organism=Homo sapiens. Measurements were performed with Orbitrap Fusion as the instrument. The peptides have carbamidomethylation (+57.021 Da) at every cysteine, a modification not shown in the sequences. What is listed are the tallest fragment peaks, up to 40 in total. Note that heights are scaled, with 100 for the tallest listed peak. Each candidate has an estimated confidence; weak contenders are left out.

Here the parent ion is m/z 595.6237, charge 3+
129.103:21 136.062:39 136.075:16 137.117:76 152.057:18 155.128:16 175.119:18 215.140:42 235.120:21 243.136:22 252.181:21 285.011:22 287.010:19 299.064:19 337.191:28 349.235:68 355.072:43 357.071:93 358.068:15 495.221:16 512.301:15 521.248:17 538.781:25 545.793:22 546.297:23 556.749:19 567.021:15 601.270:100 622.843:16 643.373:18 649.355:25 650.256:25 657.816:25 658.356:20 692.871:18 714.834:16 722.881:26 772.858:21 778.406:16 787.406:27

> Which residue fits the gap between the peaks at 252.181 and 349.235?
Difference 97.054, in line with proline (P) (residue mass 97.053).

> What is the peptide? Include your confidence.
1. LEEAHQAEK(+8.01)PQS(+79.97)PPK(+8.01): near certain, 99%

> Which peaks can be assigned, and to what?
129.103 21 unassigned
136.062 39 unassigned
136.075 16 unassigned
137.117 76 y(1)-H2O
152.057 18 unassigned
155.128 16 y(1)
175.119 18 y(3) 2+
215.140 42 a(2)
235.120 21 unassigned
243.136 22 b(2)
252.181 21 y(2)
285.011 22 unassigned
287.010 19 unassigned
299.064 19 unassigned
337.191 28 unassigned
349.235 68 y(3)
355.072 43 unassigned
357.071 93 unassigned
358.068 15 unassigned
495.221 16 unassigned
512.301 15 unassigned
521.248 17 unassigned
538.781 25 unassigned
545.793 22 unassigned
546.297 23 unassigned
556.749 19 unassigned
567.021 15 unassigned
601.270 100 unassigned
622.843 16 y(11)-H3PO4 2+
643.373 18 y(6)-H3PO4
649.355 25 unassigned
650.256 25 unassigned
657.816 25 unassigned
658.356 20 y(12)-H3PO4 2+
692.871 18 unassigned
714.834 16 unassigned
722.881 26 y(13)-H3PO4 2+
772.858 21 unassigned
778.406 16 unassigned
787.406 27 y(14)-H3PO4 2+